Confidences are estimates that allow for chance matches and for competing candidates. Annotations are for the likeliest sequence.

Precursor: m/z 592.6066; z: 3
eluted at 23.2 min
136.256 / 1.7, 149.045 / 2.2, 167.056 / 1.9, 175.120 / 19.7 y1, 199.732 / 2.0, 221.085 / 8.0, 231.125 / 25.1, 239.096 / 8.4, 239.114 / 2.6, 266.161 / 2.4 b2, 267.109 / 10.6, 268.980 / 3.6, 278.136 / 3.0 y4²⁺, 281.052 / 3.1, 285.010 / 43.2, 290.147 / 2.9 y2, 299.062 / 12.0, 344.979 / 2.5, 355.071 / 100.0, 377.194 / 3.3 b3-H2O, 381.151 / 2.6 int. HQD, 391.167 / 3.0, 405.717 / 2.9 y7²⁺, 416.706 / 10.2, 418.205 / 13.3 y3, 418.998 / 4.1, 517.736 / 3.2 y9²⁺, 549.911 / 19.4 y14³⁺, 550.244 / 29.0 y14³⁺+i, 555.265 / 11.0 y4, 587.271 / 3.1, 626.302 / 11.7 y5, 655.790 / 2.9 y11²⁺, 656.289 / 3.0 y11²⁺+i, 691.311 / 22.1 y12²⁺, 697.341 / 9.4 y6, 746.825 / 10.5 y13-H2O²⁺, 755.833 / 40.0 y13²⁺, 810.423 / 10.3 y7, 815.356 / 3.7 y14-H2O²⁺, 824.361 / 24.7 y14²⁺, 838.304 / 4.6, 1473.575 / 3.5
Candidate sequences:
1) KHEAFESDLAAHQDR + a sodium ion in place of a proton (+21.982 Da) (site open) [probable]

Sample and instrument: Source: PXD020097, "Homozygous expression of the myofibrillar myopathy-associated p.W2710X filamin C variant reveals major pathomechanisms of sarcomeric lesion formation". Organism of origin: Mus musculus. Recorded for this sample: material: soleus muscle fiber sarcoplasm, laser-microdissected; extract: tryptic digest. Protease for the digest: trypsin. The peptides were measured on Q Exactive.